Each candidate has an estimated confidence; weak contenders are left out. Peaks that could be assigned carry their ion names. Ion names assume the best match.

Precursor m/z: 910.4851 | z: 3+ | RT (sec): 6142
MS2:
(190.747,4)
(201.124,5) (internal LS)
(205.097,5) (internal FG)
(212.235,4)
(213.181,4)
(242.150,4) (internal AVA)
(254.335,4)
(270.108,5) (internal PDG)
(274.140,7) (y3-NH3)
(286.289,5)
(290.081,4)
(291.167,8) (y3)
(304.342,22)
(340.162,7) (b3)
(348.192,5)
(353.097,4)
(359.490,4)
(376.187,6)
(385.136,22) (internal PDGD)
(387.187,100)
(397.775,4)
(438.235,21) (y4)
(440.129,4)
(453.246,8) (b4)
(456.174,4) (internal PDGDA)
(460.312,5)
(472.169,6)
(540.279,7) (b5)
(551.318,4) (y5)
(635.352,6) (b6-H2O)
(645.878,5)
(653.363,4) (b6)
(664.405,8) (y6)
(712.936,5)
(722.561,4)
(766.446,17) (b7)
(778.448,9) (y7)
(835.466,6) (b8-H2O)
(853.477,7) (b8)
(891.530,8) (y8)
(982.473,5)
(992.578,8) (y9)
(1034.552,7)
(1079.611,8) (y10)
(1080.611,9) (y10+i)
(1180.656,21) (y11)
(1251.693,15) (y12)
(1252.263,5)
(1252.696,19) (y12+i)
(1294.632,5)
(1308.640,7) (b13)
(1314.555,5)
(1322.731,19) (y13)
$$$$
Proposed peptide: TTHLSIISPDGDAVAATSTINLLFGSK, 99%
Modified residues: none
Elemental formula: C120H197N31O41
Precursor error: +1.9 ppm
Explained intensity: 55%
Cleavages seen: 18 of 26

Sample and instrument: The protease here was trypsin. The measurements were made on Q Exactive.